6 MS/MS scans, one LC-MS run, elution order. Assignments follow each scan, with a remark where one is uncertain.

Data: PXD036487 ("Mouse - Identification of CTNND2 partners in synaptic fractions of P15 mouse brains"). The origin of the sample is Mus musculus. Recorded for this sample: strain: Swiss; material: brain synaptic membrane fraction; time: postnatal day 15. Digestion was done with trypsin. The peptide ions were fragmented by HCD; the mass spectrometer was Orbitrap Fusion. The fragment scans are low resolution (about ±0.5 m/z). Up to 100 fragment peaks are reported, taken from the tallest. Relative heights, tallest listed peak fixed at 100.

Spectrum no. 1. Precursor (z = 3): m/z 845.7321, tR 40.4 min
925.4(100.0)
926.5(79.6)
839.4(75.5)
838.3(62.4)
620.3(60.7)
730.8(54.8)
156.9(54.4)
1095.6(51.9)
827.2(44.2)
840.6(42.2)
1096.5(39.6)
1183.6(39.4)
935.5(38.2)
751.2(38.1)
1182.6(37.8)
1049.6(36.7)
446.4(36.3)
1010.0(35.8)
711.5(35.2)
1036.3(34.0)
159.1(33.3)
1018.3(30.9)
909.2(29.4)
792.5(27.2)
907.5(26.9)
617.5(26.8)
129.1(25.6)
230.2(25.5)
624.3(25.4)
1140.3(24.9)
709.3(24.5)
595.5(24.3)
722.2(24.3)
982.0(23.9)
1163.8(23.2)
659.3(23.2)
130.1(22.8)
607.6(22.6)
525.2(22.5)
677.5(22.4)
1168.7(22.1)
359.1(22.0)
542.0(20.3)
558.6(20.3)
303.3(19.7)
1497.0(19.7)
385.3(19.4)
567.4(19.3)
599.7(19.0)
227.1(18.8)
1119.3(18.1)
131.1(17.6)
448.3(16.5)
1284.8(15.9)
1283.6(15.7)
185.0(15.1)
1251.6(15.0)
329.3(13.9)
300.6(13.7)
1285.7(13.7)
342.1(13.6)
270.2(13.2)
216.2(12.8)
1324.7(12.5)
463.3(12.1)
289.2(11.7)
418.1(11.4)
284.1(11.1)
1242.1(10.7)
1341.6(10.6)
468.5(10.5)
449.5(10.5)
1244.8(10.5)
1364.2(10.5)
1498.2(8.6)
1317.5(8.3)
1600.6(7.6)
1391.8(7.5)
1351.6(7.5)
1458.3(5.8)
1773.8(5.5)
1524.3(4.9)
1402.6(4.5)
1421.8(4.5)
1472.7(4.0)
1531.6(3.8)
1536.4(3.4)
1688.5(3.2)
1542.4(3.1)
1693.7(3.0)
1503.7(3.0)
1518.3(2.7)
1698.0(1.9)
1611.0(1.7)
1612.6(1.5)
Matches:
#1 IRSQSFNTDTTTSGISSMSSSPSR at M+1 (confidence 99%)
What each peak is: 270.2 -> b2, 329.3 -> a3, 359.1 -> y3, 446.4 -> y4, 463.3 -> y9 2+, 525.2 -> b9 2+, 620.3 -> y6, 711.5 -> b13-H2O 2+, 751.2 -> y7, 838.3 -> y8, 839.4 -> precursor-H2O 3+, 907.5 -> y9-H2O, 925.4 -> y9, 982.0 -> y19 2+, 1036.3 -> b20-H2O 2+, 1049.6 -> b9, 1095.6 -> y11, 1096.5 -> y11 13C, 1182.6 -> y12, 1251.6 -> b11, 1283.6 -> y13, 1284.8 -> y13 13C, 1421.8 -> b13-H2O, 1600.6 -> y16

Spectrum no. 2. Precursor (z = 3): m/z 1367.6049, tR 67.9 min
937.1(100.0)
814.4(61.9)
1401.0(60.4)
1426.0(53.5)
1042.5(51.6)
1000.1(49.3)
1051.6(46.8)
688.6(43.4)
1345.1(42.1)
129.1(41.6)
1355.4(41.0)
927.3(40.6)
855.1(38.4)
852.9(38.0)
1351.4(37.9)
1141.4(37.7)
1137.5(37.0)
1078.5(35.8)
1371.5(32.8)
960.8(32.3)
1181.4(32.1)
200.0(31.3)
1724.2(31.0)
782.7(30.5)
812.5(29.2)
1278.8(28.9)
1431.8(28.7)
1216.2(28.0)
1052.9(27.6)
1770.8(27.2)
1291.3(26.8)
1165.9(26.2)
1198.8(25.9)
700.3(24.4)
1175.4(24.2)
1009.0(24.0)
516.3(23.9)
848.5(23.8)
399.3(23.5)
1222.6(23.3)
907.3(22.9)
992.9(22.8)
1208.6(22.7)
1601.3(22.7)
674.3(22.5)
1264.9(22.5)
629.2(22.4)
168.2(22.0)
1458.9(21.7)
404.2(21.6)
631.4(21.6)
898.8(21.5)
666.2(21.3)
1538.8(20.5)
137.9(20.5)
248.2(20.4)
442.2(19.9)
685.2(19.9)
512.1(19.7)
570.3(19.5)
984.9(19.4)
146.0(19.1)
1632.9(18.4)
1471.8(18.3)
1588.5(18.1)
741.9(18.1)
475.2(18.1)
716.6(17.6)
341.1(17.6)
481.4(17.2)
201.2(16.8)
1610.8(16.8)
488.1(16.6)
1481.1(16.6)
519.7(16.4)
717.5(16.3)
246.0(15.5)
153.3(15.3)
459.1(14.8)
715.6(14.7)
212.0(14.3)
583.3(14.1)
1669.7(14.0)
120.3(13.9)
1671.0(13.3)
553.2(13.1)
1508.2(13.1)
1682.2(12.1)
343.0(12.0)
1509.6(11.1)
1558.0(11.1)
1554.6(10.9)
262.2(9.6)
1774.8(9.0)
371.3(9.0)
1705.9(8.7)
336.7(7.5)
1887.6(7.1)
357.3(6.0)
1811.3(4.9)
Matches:
#1 VGAKGPQQDSDSDDGEALGGN[+0.9840]PMVAGFQDDVDIEDQTHGK (confidence 65%)
#2 VGAKGPQQDSDSDDGEALGGNPMVAGFQ[+0.9840]DDVDIEDQTHGK (confidence 15%)
The doubt is over which residue is modified.
What each peak is, assuming the first: 120.3 -> imm. F, 129.1 -> a2 or y1-H2O, 200.0 -> a3, 341.1 -> y3, 442.2 -> y4, 553.2 -> y5-NH3, 570.3 -> y5, 685.2 -> y6, 814.4 -> y7, 927.3 -> y8, 1042.5 -> y9, 1051.6 -> y19 2+, 1137.5 -> y21 2+, 1141.4 -> y10, 1165.9 -> y22 2+, 1222.6 -> y23 2+, 1351.4 -> y26 2+, 1371.5 -> y12, 1471.8 -> b30-H2O 2+, 1481.1 -> b30 2+, 1509.6 -> y29 2+, 1610.8 -> y31 2+, 1770.8 -> b18, 1774.8 -> y16

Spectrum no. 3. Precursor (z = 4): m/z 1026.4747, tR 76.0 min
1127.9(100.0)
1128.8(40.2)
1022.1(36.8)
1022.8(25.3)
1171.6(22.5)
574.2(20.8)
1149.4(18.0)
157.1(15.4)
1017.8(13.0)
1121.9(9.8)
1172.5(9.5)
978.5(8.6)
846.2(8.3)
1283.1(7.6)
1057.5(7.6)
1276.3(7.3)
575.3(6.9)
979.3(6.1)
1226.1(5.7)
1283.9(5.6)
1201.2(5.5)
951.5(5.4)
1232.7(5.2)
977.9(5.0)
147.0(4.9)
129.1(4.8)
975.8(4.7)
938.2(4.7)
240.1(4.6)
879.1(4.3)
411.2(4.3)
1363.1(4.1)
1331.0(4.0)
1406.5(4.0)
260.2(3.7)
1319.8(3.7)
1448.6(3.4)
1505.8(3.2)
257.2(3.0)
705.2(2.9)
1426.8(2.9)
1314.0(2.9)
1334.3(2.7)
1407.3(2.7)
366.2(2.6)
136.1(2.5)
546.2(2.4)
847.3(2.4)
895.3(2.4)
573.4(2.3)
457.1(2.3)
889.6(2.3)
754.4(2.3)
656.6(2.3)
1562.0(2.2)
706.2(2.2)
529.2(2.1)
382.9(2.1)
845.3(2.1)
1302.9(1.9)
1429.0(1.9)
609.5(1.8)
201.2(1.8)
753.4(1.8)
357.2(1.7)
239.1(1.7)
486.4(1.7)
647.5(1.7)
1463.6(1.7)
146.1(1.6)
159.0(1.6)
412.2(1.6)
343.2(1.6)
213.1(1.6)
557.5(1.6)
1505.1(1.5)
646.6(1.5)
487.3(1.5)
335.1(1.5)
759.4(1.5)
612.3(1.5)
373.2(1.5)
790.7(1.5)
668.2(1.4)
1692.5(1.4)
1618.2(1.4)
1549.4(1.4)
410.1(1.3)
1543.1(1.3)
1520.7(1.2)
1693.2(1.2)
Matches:
#1 QQGNYMPDEDLSGMNSSSRTDLGISNSFSHSSGELLIK at M+1 (confidence 75%)
#2 QQGNYMPDEDLSGMN[+0.9840]SSSRTDLGISNSFSHSSGELLIK (confidence 5%)
A deamidated peptide is hard to tell from a heavier isotope of the unmodified one.
What each peak is, assuming the first: 136.1 -> imm. Y, 147.0 -> y1, 240.1 -> b2-NH3, 257.2 -> b2, 260.2 -> y2, 411.2 -> b4-NH3, 412.2 -> b4-NH3 13C, 573.4 -> b5-H2O, 574.2 -> b5-NH3, 575.3 -> b5-NH3 13C, 705.2 -> b6-NH3, 846.2 -> y24 3+ or y8, 1022.1 -> precursor-H2O 4+, 1121.9 -> y32-H2O 3+ or y32-NH3 3+, 1127.9 -> y32 3+, 1149.4 -> b21-NH3 2+, 1171.6 -> y33 3+, 1505.8 -> y14

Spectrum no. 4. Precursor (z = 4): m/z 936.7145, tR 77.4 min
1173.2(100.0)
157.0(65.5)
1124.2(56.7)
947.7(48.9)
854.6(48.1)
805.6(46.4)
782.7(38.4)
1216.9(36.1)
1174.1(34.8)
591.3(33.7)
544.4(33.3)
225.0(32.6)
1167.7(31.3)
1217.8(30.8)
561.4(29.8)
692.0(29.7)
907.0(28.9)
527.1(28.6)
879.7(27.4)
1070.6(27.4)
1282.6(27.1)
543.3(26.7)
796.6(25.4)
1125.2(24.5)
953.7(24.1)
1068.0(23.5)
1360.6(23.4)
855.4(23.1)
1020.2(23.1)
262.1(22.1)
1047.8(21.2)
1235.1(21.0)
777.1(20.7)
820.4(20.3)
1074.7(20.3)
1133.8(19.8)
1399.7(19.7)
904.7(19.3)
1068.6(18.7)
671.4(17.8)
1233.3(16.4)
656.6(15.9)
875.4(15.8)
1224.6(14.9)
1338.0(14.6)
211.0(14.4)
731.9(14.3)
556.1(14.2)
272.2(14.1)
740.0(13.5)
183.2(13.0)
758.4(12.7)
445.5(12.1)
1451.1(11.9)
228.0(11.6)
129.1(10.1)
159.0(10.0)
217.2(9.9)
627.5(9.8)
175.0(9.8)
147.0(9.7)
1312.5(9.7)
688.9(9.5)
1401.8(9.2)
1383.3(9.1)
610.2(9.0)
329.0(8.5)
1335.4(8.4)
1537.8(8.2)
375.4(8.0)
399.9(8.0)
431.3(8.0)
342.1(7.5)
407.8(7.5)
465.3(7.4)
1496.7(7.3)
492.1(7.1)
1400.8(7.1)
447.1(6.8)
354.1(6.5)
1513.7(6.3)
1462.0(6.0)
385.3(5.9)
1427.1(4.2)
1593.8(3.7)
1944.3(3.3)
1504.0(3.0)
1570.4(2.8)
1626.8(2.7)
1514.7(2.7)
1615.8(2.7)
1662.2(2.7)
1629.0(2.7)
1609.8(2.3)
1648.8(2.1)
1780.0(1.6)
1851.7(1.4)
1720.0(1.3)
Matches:
#1 SHPSLSTTNQQMSPIIQSVGSTSSS[+79.9663]PALLGIREPR (confidence 55%)
#2 SHPSLSTTNQQMSPIIQSVGSTSS[+79.9663]SPALLGIREPR (confidence 20%)
#3 SHPSLSTTNQQMSPIIQSVGSTS[+79.9663]SSPALLGIREPR (confidence 15%)
#4 SHPSLSTTNQQMSPIIQSVGS[+79.9663]TSSSPALLGIREPR (confidence 5%)
The doubt is over which residue is modified.
What each peak is, assuming the first: 157.0 -> y1-H2O, 175.0 -> y1, 225.0 -> b2, 262.1 -> b5 2+, 272.2 -> y2, 527.1 -> b10 2+, 561.4 -> y10 2+, 591.3 -> b11 2+ or b6-H2O, 731.9 -> y13 2+, 782.7 -> y22 3+ or y14 2+, 805.6 -> b15 2+ or y16-H3PO4 2+, 854.6 -> y16 2+, 947.7 -> y18 2+, 953.7 -> y8, 1047.8 -> b20 2+, 1068.0 -> y20 2+, 1124.2 -> y22-H3PO4 2+ or y21 2+, 1167.7 -> y23-H3PO4 2+, 1173.2 -> y22 2+, 1216.9 -> y23 2+, 1233.3 -> y24-H3PO4 2+, 1282.6 -> y24 2+, 1312.5 -> b12, 1360.6 -> b26 2+, 1399.7 -> b13, 1400.8 -> b13 13C, 1496.7 -> b14, 1537.8 -> b30 2+, 1780.0 -> y34-H3PO4 2+

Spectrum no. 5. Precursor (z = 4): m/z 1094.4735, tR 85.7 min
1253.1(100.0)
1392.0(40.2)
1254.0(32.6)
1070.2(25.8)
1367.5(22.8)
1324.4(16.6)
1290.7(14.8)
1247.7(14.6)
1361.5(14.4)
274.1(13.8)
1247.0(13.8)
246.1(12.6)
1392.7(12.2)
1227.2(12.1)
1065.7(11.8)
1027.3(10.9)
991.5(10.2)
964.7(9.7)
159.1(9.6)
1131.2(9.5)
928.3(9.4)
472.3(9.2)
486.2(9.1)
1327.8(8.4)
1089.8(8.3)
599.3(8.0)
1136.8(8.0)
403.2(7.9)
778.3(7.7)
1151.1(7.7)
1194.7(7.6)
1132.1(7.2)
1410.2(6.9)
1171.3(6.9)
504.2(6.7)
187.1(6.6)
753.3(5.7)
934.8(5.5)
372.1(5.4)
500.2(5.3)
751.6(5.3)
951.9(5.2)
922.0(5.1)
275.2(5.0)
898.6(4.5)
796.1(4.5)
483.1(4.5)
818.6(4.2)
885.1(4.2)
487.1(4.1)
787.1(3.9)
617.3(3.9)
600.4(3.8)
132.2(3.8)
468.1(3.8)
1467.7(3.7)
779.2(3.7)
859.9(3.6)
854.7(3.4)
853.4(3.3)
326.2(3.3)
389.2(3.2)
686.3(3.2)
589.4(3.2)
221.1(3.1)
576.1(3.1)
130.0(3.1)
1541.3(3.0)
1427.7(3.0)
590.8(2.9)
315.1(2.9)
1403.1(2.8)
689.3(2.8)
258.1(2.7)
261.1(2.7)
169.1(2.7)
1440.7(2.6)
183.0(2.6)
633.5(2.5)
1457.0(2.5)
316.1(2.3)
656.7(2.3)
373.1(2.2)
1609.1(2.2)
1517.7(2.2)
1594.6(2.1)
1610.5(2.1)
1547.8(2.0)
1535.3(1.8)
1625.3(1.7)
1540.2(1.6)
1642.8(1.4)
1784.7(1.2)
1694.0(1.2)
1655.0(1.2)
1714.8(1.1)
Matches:
#1 SWETLPFGHTHFDYSGDAASIWASGGHMDQMMFSDHSTK at M+3 (confidence 98%)
What each peak is: 159.1 -> imm. W, 246.1 -> a2, 274.1 -> b2, 403.2 -> b3, 472.3 -> y4, 486.2 -> b4-H2O, 487.1 -> b4-H2O 13C, 504.2 -> b4, 599.3 -> b5-H2O, 600.4 -> b5-H2O 13C, 617.3 -> b5, 898.6 -> y16 2+, 1027.3 -> y28 3+ or y18 2+, 1327.8 -> y25 2+, 1440.7 -> b12, 1594.6 -> y13

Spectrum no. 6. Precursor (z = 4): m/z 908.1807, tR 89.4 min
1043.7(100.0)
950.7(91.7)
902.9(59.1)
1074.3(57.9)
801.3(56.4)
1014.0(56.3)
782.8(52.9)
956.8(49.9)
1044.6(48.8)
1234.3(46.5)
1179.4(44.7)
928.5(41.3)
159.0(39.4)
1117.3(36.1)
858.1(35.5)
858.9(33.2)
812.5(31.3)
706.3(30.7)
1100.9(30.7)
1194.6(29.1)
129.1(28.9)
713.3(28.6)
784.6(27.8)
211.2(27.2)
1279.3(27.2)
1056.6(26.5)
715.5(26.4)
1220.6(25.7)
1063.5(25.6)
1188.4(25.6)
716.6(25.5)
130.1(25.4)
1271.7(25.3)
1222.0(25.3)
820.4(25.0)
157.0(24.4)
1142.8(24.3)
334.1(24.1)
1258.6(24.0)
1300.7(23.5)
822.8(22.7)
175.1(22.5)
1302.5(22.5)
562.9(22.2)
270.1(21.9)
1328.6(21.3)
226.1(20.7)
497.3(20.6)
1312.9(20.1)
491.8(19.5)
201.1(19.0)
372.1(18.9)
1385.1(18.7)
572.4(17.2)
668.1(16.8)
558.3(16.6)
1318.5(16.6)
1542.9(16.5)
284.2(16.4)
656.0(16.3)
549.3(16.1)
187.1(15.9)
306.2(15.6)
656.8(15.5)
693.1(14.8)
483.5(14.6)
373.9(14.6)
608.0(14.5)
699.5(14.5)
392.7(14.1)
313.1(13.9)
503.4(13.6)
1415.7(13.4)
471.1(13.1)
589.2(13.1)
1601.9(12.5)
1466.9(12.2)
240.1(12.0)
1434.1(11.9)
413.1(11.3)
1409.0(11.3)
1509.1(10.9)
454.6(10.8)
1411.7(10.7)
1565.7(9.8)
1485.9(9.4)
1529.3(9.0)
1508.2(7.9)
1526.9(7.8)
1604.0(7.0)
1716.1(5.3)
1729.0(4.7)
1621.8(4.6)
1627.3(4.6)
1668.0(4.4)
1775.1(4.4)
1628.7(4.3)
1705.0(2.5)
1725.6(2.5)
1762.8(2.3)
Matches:
#1 LRWEQVENSEGTIWGQLGEDSDYDKLSDMVK at M+2 (confidence 99%)
What each peak is: 129.1 -> y1-H2O, 159.0 -> imm. W, 270.1 -> b2, 713.3 -> b5, 715.5 -> b12 2+, 801.3 -> y14 2+, 812.5 -> b6, 820.4 -> y7, 858.1 -> y15 2+, 950.7 -> y17 2+, 1014.0 -> b17 2+, 1043.7 -> y18 2+, 1179.4 -> y21 2+, 1271.7 -> b10, 1300.7 -> y11, 1328.6 -> b11, 1409.0 -> y25 2+, 1411.7 -> b12-H2O, 1415.7 -> y12, 1542.9 -> b13, 1601.9 -> y14, 1729.0 -> b14